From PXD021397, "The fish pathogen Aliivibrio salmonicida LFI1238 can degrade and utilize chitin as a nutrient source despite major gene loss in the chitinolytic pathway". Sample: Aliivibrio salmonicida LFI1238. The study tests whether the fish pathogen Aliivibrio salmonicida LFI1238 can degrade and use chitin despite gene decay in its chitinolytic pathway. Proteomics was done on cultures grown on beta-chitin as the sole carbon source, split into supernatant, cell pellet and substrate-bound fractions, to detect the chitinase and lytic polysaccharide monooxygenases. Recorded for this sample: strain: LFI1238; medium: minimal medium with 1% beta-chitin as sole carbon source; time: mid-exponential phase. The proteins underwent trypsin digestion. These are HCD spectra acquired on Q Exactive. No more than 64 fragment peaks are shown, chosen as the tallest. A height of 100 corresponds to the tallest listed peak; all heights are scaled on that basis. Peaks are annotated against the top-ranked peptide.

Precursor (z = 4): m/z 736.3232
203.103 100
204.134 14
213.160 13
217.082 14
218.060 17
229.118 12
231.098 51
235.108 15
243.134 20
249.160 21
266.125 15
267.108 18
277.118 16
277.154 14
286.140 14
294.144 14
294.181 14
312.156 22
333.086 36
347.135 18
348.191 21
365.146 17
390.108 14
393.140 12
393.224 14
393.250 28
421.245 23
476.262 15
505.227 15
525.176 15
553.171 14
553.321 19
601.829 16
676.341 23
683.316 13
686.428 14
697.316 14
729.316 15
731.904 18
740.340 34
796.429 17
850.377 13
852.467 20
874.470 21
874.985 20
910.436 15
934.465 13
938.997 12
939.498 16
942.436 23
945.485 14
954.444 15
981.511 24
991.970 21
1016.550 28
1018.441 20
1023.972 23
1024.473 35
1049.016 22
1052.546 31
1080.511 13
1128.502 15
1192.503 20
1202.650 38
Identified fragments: [(393.224, "y3"), (1018.441, "y8"), (1192.503, "y10"), (729.316, "y12++"), (850.377, "y14++"), (942.436, "y16++"), (1023.972, "y17++"), (1080.511, "y18++"), (231.098, "b2"), (476.262, "y4-CH4SO"), (954.444, "y8-CH4SO"), (1128.502, "y10-CH4SO"), (697.316, "y12-CH4SO++"), (910.436, "y16-CH4SO++"), (991.970, "y17-CH4SO++"), (203.103, "a2"), (333.086, "internal-C(+57.02)GD"), (348.191, "internal-IYA"), (390.108, "internal-C(+57.02)GDG"), (393.140, "internal-GDGY"), (1024.473, "y17++ iso1")]
Rank 1: TEC(+57.02)GDGYIYALIEHQSSPDEHM(+15.99)AFR, probability 0.90
PTMs: carbamidomethylation on C3 and oxidation on M22; Chemical formula: C126H184N34O44S2; Monoisotopic mass: 2941.2647 Da; Precursor mass error: -0.3 ppm; Explained intensity: 39%; Bond coverage: 9 of 24; Order not shown by the fragments: T1-E2, C3-Y7, A10-L11, I12-E13, H14-Q15, P18-M22, A23-R25